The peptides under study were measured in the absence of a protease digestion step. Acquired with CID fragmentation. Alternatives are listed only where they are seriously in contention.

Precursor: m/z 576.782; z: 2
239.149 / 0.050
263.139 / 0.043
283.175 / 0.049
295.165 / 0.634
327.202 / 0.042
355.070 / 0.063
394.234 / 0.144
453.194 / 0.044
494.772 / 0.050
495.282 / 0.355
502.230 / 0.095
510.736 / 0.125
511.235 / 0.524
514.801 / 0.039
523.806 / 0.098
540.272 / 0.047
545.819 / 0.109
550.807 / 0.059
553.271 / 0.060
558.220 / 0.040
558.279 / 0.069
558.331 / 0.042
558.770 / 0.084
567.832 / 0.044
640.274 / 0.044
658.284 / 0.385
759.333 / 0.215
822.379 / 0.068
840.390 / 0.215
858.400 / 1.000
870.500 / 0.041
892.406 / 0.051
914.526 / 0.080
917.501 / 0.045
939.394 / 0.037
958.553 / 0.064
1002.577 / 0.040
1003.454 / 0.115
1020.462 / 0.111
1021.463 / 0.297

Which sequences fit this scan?
EWDQVTVYL (very high)

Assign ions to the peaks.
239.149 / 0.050 [unassigned]
263.139 / 0.043 [internal-VY]
283.175 / 0.049 [unassigned]
295.165 / 0.634 [y2]
327.202 / 0.042 [unassigned]
355.070 / 0.063 [unassigned]
394.234 / 0.144 [y3]
453.194 / 0.044 [unassigned]
494.772 / 0.050 [unassigned]
495.282 / 0.355 [y4]
502.230 / 0.095 [unassigned]
510.736 / 0.125 [unassigned]
511.235 / 0.524 [unassigned]
514.801 / 0.039 [unassigned]
523.806 / 0.098 [unassigned]
540.272 / 0.047 [unassigned]
545.819 / 0.109 [unassigned]
550.807 / 0.059 [unassigned]
553.271 / 0.060 [unassigned]
558.220 / 0.040 [unassigned]
558.279 / 0.069 [unassigned]
558.331 / 0.042 [unassigned]
558.770 / 0.084 [unassigned]
567.832 / 0.044 [unassigned]
640.274 / 0.044 [b5-H2O]
658.284 / 0.385 [b5]
759.333 / 0.215 [b6]
822.379 / 0.068 [unassigned]
840.390 / 0.215 [b7-H2O]
858.400 / 1.000 [b7]
870.500 / 0.041 [unassigned]
892.406 / 0.051 [unassigned]
914.526 / 0.080 [unassigned]
917.501 / 0.045 [unassigned]
939.394 / 0.037 [unassigned]
958.553 / 0.064 [unassigned]
1002.577 / 0.040 [unassigned]
1003.454 / 0.115 [b8-H2O]
1020.462 / 0.111 [unassigned]
1021.463 / 0.297 [b8]